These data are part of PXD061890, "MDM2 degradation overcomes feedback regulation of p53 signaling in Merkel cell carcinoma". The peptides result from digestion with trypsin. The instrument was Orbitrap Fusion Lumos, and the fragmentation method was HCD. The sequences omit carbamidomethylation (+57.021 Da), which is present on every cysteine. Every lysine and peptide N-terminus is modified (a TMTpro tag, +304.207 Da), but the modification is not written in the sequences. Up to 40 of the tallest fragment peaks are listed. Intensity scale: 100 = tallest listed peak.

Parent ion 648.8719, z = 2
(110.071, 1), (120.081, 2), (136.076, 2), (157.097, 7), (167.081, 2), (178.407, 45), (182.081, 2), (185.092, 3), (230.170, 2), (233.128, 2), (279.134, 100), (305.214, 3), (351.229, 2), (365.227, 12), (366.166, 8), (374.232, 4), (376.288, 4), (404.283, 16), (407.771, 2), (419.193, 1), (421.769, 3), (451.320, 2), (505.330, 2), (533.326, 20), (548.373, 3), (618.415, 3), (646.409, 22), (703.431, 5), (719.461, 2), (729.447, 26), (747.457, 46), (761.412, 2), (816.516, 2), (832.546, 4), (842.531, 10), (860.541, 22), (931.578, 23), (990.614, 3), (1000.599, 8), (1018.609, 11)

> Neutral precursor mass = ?
It comes to 1295.729 Da, via (m/z − 1.00728) × 2.

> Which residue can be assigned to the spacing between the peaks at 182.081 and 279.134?
Here the gap is 97.053, a match for proline (P) with its residue mass of 97.053.

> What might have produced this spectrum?
VELTLASPY (0.99)

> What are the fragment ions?
182.081,y1 +Y
279.134,y2 +P
366.166,y3 +S
404.283,b1 +V
533.326,b2 +E
646.409,b3 +L
747.457,b4 +T
860.541,b5 +L
931.578,b6 +A
1018.609,b7 +S
419.193,y4-H2O
729.447,b4-H2O
842.531,b5-H2O
1000.599,b7-H2O
376.288,a1
505.330,a2
618.415,a3
719.461,a4
832.546,a5
990.614,a7
157.097,int. SP-CO
167.081,int. SP-H2O
185.092,int. SP
136.076,Y immonium
305.214,intact tag

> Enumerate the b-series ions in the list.
b1, b2, b3, b4, b5, b6 and b7.

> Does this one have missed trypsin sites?
Count: 0.

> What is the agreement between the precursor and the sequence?
The theoretical m/z is 648.8722, which gives an error of -0.4 ppm.